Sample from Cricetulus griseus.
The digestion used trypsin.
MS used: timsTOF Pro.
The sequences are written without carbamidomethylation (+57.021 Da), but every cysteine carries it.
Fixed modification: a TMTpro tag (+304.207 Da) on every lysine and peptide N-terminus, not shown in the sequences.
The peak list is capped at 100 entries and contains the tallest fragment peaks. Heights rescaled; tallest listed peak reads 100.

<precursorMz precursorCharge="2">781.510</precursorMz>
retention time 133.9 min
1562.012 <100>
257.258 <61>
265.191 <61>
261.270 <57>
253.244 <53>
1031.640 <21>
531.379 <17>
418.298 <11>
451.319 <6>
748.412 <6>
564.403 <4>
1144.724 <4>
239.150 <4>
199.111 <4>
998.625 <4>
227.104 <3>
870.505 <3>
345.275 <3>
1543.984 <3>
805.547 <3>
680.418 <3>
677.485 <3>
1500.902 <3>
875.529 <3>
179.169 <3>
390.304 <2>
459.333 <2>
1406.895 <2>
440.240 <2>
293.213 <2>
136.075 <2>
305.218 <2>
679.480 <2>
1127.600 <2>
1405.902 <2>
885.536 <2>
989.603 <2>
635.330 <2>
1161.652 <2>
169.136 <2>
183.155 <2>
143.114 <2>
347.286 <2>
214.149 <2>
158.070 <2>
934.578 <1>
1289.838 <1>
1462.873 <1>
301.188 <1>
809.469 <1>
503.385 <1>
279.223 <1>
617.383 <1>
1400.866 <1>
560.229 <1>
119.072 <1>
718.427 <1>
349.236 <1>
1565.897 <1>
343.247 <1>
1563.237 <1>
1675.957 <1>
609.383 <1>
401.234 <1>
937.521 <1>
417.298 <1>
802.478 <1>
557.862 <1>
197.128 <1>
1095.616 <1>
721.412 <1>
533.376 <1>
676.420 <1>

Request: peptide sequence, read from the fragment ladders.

Charge 2+ and m/z 781.510 put the neutral mass of the precursor at 1561.005 Da.

The y ions, taken from the C-terminus, build up from water plus a proton (19.018):
y1 451.319: +432.301 = K(+304.21)
y2 564.403: +113.084 = L/I
y3 677.485: +113.082 = L/I
y4 805.547: +128.062 = Q
y6 1031.640: +226.093 = a gap (could be E + P, in either order)
y7 1144.724: +113.084 = L/I
Going from the last y ion to the whole peptide (MH+): 417.29 = L/I with the terminal +304.21

From a start of one proton (1.007), the b ions read from the N-terminal end:
b1 418.298: +417.291 = L/I with the terminal +304.21
b2 531.379: +113.081 = L/I
b? 885.536: +354.157 = an unresolved gap
b? 998.625: +113.089 = L/I
Taking water and the last b ion from MH+ leaves 545.38 = a gap (could be K(+304.21) + L/I, in either order)

Putting the steps together: LL[gap 226.093]QLLK. This is not a full sequence. Read L as L or I.

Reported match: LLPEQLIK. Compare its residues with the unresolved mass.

PE weighs 226.095, for the gap of 226.093.
Whole peptide: calculated 1561.010 Da, measured 1561.005.

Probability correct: 0.99
Assigned peaks: 1562.012 parent; 1031.640 y6; 531.379 b2; 418.298 b1; 451.319 y1; 564.403 y2; 1144.724 y7; 998.625 b6; 805.547 y4; 677.485 y3; 390.304 a1; 885.536 b5; 503.385 a2